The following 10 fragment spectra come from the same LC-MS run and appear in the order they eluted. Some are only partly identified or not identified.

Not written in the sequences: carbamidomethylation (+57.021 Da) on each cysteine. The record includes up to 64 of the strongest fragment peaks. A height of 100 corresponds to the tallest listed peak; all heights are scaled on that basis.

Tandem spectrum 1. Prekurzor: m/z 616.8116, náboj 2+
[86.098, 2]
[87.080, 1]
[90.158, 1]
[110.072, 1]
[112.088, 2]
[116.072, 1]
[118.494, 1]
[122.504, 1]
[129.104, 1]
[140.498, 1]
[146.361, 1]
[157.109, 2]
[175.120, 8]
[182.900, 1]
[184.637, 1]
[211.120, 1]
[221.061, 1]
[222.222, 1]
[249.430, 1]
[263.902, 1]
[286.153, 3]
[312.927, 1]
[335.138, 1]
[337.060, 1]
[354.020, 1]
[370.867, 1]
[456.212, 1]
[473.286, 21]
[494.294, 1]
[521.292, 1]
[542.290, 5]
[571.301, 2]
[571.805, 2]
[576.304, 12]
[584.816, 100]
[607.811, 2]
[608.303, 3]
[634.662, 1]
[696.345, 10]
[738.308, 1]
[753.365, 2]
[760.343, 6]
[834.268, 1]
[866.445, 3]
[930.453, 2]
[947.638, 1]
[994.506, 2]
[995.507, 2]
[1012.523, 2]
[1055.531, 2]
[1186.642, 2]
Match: RAAAM[Oxidation]QDGLQR - fairly high
Monoisotopic mass: 1231.6092 Da; Bond coverage: 3 of 10; Residues the ladder does not order: R1-D7, G8-L9
Peaks accounted for: 86.098 is L/I immonium, 112.088 is R-NH3 immonium, 157.109 is y1-H2O, 175.120 is y1, 211.120 is b2-NH3, 286.153 is y2-NH3, 473.286 is y4, 584.816 is prec-CH4SO++, 607.811 is prec-H2O++, 608.303 is prec-NH3++, 696.345 is b7-CH4SO, 753.365 is b8-CH4SO, 760.343 is b7, 866.445 is b9-CH4SO, 930.453 is b9, 994.506 is b10-CH4SO, 995.507 is b10-CH4SO isotope, 1012.523 is y10-CH4SO

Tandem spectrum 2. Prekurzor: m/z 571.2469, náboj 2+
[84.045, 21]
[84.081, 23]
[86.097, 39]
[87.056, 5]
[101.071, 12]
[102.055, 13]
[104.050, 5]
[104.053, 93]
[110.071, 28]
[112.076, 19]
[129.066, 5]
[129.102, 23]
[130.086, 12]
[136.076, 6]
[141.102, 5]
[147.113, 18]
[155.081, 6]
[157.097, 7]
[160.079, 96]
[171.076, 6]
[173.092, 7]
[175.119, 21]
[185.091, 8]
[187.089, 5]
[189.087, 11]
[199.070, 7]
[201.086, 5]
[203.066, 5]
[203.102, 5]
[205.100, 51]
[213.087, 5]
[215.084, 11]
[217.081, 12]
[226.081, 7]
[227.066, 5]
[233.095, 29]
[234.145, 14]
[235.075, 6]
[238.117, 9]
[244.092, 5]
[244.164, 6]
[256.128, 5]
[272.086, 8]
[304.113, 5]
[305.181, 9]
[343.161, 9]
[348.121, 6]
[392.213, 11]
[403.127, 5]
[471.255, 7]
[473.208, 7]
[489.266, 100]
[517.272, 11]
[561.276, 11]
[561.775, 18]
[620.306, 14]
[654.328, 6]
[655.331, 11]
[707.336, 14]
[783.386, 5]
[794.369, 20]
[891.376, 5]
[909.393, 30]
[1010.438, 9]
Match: MTDSSMPSASK - high
Monoisotopic mass: 1140.4791 Da; Bond coverage: 10 of 10; Residues the ladder does not order: none
Peaks accounted for: 84.081 is K-NH3 immonium, 104.053 is M immonium, 129.102 is y1-H2O, 130.086 is y1-NH3, 147.113 is y1, 157.097 is internal-PS-CO, 185.091 is internal-PS, 189.087 is internal-TD-CO, 199.070 is internal-TD-H2O, 203.066 is internal-DS, 205.100 is a2, 215.084 is b2-H2O, 217.081 is internal-TD, 233.095 is b2, 234.145 is y2, 238.117 is internal-PSA-H2O, 256.128 is internal-PSA, 304.113 is internal-TDS, 305.181 is y3, 343.161 is internal-PSAS, 348.121 is b3, 392.213 is y4, 471.255 is y5-H2O, 489.266 is y5, 620.306 is y6, 707.336 is y7, 794.369 is y8, 909.393 is y9, 1010.438 is y10

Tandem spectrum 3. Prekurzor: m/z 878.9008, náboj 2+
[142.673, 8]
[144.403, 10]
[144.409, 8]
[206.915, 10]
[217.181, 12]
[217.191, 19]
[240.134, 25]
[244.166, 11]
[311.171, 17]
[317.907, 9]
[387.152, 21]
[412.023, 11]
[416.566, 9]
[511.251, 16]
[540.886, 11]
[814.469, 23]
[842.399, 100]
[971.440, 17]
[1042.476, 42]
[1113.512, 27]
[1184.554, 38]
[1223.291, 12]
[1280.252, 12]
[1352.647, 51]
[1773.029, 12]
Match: ESSTPAAAAEPSPQEER - fairly high
Monoisotopic mass: 1755.7911 Da; Bond coverage: 6 of 16; Residues the ladder does not order: E1-T4, P5-A6, P11-R17
Peaks accounted for: 240.134 is internal-PAA, 311.171 is internal-PAAA, 387.152 is b4-H2O, 511.251 is internal-PAAAAE, 842.399 is y7, 971.440 is y8, 1042.476 is y9, 1113.512 is y10, 1184.554 is y11, 1352.647 is y13

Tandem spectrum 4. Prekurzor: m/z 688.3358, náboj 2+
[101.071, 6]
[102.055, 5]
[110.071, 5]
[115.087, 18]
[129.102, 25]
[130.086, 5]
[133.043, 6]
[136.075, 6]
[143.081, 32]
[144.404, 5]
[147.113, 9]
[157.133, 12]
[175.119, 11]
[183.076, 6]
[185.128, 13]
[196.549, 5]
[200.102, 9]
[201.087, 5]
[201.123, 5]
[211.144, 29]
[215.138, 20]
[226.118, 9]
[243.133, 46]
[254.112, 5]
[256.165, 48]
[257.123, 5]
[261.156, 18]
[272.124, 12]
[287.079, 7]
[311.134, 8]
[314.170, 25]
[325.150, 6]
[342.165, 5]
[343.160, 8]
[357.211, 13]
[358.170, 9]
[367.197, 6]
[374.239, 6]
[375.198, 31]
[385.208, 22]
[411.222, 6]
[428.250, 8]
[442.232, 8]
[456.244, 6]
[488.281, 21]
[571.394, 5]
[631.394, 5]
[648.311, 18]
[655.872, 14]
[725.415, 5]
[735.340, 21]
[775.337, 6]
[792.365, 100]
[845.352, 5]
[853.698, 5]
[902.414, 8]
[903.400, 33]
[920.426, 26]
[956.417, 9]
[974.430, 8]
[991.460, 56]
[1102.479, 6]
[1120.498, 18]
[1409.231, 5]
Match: AALEAQGSCLNNK - high
Monoisotopic mass: 1374.6562 Da; Bond coverage: 11 of 12; Residues the ladder does not order: none
Peaks accounted for: 101.071 is Q immonium, 102.055 is E immonium, 115.087 is a2, 129.102 is y1-H2O, 130.086 is y1-NH3, 133.043 is C(cam) immonium, 143.081 is b2, 147.113 is y1, 157.133 is internal-AL-CO, 183.076 is internal-EA-H2O, 185.128 is internal-AL, 200.102 is internal-AQ, 201.087 is internal-EA, 215.138 is internal-LE-CO, 243.133 is internal-LE, 256.165 is b3, 257.123 is internal-AQG, 261.156 is y2, 314.170 is internal-ALE, 357.211 is a4, 358.170 is y3-NH3, 367.197 is b4-H2O, 375.198 is y3, 385.208 is b4, 428.250 is a5, 442.232 is internal-LEAQ, 456.244 is b5, 488.281 is y4, 648.311 is y5, 735.340 is y6, 775.337 is y7-NH3, 792.365 is y7, 902.414 is y8-H2O, 903.400 is y8-NH3, 920.426 is y8, 974.430 is y9-NH3, 991.460 is y9, 1120.498 is y10

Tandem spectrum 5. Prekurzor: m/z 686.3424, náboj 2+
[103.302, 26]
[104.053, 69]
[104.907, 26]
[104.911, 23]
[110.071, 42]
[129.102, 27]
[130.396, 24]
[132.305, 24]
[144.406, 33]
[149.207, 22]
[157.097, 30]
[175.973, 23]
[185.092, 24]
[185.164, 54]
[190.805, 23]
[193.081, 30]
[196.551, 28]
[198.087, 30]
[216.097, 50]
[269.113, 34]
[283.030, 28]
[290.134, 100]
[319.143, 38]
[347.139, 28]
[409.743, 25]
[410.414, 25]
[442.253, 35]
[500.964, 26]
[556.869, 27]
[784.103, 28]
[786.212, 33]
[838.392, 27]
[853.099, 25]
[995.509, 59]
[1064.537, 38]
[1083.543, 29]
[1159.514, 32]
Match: LVPREDVADSPSS - fairly high
Monoisotopic mass: 1370.6678 Da; Bond coverage: 4 of 12; Residues the ladder does not order: L1-V2, P3-D9
Peaks accounted for: 185.164 is a2, 193.081 is y2, 290.134 is y3, 995.509 is b9, 1064.537 is b10-H2O, 1159.514 is y11

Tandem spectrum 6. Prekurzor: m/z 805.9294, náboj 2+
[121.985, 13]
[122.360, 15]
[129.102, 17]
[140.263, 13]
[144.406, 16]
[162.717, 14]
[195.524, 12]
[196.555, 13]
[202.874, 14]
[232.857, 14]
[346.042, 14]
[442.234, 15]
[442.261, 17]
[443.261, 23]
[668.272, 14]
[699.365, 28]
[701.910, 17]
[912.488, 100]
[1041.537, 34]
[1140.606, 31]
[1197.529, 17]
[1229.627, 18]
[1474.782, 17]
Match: KGDGLVEPGLASGPSAR - low
Peaks accounted for: 699.365 is b7, 912.488 is y10, 1041.537 is y11, 1140.606 is y12

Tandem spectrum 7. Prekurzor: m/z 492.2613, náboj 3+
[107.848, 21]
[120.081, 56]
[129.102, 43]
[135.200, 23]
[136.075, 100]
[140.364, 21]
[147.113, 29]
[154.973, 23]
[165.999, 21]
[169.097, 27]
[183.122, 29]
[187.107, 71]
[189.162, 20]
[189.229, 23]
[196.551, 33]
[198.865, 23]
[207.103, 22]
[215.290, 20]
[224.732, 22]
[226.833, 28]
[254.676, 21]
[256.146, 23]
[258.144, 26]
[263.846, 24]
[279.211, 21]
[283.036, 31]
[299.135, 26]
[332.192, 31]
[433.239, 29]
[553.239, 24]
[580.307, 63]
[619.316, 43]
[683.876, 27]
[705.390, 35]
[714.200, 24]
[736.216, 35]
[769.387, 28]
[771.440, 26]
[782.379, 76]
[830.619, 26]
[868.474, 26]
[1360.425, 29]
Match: AIRDYYLFTGQK - high
Monoisotopic mass: 1473.7616 Da; Bond coverage: 6 of 11; Residues the ladder does not order: A1-Y5, G10-Q11
Peaks accounted for: 120.081 is F immonium, 129.102 is y1-H2O, 136.075 is Y immonium, 147.113 is y1, 258.144 is y2-NH3, 332.192 is y3, 433.239 is y4, 580.307 is y5, 619.316 is b5, 782.379 is b6

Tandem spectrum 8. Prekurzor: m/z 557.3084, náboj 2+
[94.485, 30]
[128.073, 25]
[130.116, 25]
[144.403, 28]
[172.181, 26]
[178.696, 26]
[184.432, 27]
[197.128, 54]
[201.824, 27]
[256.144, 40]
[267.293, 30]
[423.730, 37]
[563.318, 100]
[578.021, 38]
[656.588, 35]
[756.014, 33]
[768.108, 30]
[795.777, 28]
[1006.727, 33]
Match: VPAPWPAFTK - fairly high
Monoisotopic mass: 1112.6019 Da; Bond coverage: 3 of 9; Residues the ladder does not order: V1-P2, P4-W5, P6-K10
Peaks accounted for: 197.128 is b2, 423.730 is y7++, 563.318 is y5

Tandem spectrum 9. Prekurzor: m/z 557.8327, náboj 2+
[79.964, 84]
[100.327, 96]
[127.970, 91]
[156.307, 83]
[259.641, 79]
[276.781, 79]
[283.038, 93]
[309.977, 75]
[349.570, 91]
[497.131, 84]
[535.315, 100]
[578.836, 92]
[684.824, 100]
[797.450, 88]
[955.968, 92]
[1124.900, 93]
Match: GIRPVGRFGR - low
Peaks accounted for: 535.315 is y4

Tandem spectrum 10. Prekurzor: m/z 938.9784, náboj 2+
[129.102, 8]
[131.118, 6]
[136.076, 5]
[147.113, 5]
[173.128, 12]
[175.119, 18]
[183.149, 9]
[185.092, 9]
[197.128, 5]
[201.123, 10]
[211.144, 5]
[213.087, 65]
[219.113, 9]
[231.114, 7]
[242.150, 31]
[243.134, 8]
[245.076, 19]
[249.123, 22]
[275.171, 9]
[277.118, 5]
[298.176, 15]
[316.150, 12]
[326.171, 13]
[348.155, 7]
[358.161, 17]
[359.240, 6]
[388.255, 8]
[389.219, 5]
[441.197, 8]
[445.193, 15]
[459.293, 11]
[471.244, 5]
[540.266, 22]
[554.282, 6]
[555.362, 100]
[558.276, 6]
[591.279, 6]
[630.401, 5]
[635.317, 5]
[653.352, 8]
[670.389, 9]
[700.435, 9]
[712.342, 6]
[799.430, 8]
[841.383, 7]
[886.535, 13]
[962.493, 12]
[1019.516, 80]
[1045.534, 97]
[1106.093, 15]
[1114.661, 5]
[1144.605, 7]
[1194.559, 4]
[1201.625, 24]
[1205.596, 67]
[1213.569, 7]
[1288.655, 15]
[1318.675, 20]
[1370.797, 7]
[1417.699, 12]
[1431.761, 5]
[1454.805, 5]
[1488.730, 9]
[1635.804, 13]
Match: LQFAESGVPEALSEMIR - high
Monoisotopic mass: 1875.9400 Da; Bond coverage: 9 of 16; Residues the ladder does not order: L1-Q2, P9-L12, S13-I16
Peaks accounted for: 175.119 is y1, 242.150 is b2, 326.171 is internal-VPE, 348.155 is internal-FAE, 389.219 is b3, 635.317 is y5, 1045.534 is y9, 1144.605 is y10, 1201.625 is y11, 1288.655 is y12, 1417.699 is y13, 1488.730 is y14, 1635.804 is y15
Apparently also in the isolation window: TVDELLWGYEDPVLAR (2+, m/z 938.48): 201.123 is b2, 316.150 is b3, 359.240 is y3, 445.193 is b4, 555.362 is y5, 558.276 is b5, 670.389 is y6, 799.430 is y7, 962.493 is y8, 1019.516 is y9, 1205.596 is y10, 1318.675 is y11, 1431.761 is y12

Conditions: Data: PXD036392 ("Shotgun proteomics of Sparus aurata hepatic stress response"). The sample was sourced from Sparus aurata. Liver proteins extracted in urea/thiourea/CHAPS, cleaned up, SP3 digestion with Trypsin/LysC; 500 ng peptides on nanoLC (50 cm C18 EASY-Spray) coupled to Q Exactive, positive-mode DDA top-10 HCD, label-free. Protease: trypsin. MS/MS acquired on Q Exactive.